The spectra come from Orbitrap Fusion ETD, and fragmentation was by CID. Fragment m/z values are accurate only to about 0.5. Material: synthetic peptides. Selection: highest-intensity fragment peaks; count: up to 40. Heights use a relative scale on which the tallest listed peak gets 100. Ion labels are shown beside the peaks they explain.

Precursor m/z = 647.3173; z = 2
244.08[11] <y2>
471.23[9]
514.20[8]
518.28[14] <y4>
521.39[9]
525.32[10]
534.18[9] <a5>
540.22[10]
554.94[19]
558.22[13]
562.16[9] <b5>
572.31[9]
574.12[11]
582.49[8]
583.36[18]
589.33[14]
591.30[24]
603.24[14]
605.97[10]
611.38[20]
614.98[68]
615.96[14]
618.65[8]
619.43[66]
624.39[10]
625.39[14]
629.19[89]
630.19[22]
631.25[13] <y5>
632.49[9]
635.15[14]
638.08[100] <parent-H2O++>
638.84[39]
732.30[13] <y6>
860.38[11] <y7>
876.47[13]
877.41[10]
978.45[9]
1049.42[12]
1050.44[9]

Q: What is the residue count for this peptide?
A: 11 residues.

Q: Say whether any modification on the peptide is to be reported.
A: Yes, list carbamidomethylation on C8.

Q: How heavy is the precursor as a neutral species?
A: Neutral mass = 2 × (m/z − 1.00728) = 1292.620 Da.

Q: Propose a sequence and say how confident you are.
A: FSQAQTLC(+57.02)NPK [high]

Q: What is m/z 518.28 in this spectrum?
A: The m/z 518.28 peak is y4, meaning the last 4 residues (CNPK), charge 1+.

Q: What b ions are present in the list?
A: b5.